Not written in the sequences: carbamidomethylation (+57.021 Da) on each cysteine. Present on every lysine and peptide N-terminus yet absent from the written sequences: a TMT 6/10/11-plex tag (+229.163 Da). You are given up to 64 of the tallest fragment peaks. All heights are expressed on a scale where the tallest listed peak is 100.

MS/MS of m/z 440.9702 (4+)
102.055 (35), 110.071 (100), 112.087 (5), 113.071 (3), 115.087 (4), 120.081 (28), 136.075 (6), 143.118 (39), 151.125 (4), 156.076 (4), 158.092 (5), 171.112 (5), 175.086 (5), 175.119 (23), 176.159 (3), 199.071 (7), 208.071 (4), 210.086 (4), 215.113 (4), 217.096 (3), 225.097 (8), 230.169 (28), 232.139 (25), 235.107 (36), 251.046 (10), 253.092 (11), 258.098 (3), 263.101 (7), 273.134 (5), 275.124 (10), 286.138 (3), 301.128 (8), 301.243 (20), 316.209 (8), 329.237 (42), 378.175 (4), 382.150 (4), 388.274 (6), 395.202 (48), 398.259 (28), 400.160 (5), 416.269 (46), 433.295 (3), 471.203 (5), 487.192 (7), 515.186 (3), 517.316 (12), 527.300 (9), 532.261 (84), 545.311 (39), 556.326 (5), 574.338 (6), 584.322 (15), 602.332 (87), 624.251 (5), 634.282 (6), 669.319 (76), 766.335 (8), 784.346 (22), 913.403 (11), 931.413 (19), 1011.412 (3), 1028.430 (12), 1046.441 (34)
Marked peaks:
mz,ion
175.119,y1 +R
232.139,y2 +G
395.202,y3 +Y
532.261,y4 +H
669.319,y5 +H
784.346,y6 +D
931.413,y7 +F
1046.441,y8 +D
329.237,b1 +V
416.269,b2 +S
545.311,b3 +E
602.332,b4 +G
158.092,y1-NH3
215.113,y2-NH3
378.175,y3-NH3
766.335,y6-H2O
913.403,y7-H2O
1028.430,y8-H2O
398.259,b2-H2O
527.300,b3-H2O
584.322,b4-H2O
301.243,a1
388.274,a2
517.316,a3
574.338,a4
143.118,internal GI-CO
171.112,internal GI
225.097,internal DH-CO
235.107,internal DF-CO
253.092,internal DH
263.101,internal DF
273.134,internal HY-CO
275.124,internal HH
286.138,internal GID
301.128,internal HY
400.160,internal FDH
515.186,internal DFDH
102.055,imm(E)
110.071,imm(H)
112.087,imm(R-NH3)
120.081,imm(F)
136.075,imm(Y)
230.169,tag ion
Matches:
* VSEGIDFDHHYGR: firm
Modifications: only the fixed ones; Mass error: +2.0 ppm; Matched intensity: 91%; Bonds covered: 12 of 12; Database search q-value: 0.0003; Protein: General transcription and DNA repair factor IIH helicase subunit XPD (NEMVEDRAFT_v1g180316, A7RNX6); Residues: 580-592; Neutral mass: 1759.852 Da; Order not shown by the fragments: none

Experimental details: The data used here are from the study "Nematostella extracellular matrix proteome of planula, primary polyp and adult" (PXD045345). Sample origin: Nematostella vectensis. Sample conditions: material: decellularized mesoglea (extracellular matrix). Digestion was done with trypsin. Spectra from Q Exactive.